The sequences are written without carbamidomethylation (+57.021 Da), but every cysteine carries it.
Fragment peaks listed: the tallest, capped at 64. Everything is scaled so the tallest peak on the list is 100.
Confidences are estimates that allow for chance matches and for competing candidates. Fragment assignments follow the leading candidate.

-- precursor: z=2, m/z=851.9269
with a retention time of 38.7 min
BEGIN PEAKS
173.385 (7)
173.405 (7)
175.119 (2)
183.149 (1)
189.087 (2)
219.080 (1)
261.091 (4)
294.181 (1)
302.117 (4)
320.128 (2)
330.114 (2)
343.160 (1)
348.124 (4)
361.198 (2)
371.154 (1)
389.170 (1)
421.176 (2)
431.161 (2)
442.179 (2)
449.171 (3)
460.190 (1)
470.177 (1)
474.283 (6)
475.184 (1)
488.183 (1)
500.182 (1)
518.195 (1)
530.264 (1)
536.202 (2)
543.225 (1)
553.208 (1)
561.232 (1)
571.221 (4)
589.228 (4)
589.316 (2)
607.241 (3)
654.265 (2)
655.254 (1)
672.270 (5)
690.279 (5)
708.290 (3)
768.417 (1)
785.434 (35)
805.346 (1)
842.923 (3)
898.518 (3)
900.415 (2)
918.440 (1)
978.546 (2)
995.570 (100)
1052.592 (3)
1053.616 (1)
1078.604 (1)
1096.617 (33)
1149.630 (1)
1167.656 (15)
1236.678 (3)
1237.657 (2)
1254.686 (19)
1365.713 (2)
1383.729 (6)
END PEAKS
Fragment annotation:
175.12 y1 +R
361.20 y2 +W
474.28 y3 +L
589.32 y4 +D
785.43 y6 +PV
898.52 y7 +I
995.57 y8 +P
1096.62 y9 +T
1167.66 y10 +A
1254.69 y11 +S
1383.73 y12 +E
189.09 b2 +TS
320.13 b3 +M
449.17 b4 +E
536.20 b5 +S
607.24 b6 +A
708.29 b7 +T
805.35 b8 +P
978.55 y8-NH3
1078.60 y9-H2O
1236.68 y11-H2O
1237.66 y11-NH3
1365.71 y12-H2O
302.12 b3-H2O
431.16 b4-H2O
518.20 b5-H2O
589.23 b6-H2O
690.28 b7-H2O
900.42 b9-H2O
421.18 a4
842.92 parent-H2O^2
219.08 int. SM
261.09 int. ME
330.11 int. SME-H2O
348.12 int. SME
389.17 int. ESAT
Candidates, best first: {"TSMESATPIPVDLWR": "99%"}
Mods: none; Molecular formula: C75H119N19O24S; Precursor error: -0.2 ppm; Intensity explained: 84%; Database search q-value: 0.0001; Taxon: Ferrimicrobium acidiphilum; Neutral mass: 1701.839 Da

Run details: Derived from Ferrimicrobium acidiphilum DSM 19497. The protease here was trypsin. Spectra were recorded on Orbitrap Fusion using HCD fragmentation.